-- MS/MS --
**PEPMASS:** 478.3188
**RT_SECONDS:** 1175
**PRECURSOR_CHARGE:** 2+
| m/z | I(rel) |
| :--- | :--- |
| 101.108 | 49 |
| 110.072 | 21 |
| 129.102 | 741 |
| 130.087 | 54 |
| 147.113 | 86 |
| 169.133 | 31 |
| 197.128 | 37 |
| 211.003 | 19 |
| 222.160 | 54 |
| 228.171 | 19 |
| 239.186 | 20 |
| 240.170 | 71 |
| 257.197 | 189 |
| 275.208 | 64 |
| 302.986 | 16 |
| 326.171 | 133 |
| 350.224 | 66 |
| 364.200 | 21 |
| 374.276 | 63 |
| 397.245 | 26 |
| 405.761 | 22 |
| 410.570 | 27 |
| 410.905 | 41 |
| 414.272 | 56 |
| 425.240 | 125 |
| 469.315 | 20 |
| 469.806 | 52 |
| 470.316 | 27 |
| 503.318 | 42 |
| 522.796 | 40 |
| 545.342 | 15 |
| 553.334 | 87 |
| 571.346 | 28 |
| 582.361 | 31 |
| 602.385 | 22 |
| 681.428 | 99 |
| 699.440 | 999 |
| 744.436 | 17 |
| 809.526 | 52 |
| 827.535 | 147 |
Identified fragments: [(147.113, "y1"), (275.208, "y2"), (374.276, "y3"), (503.318, "y4"), (602.385, "y5"), (699.440, "y6"), (350.224, "y6^2+"), (827.535, "y7"), (414.272, "y7^2+"), (257.197, "b2"), (582.361, "b5"), (681.428, "b6"), (809.526, "b7"), (129.102, "y1-18"), (130.087, "y1-17"), (405.761, "y7-17^2+"), (239.186, "b2-18"), (240.170, "b2-17"), (101.108, "a1"), (469.315, "parent-18^2+"), (469.806, "parent-17^2+"), (169.133, "internal-PV-28"), (197.128, "internal-PV"), (228.171, "internal-VK"), (326.171, "internal-PVE"), (425.240, "internal-PVEV"), (553.334, "internal-PVEVK")]
Peptide call: KKPVEVKK
Confidence: 99%
Modified residues: none | Formula: C44H82N12O11 | Calculated mass: 954.6226 Da | Precursor error: +0.5 ppm | Intensity explained: 91% | Cleavages seen: 7 of 7 | Protein match: FACT complex subunit SSRP1 (SSRP1, Q08945) | Order taken from the database: none

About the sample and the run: The sample material stems from Homo sapiens. Experimental condition: strain: HCC1937; material: cells; extract: HLA class I bound peptides (immunoprecipitation); method: Q Exactive. Fragmented by HCD.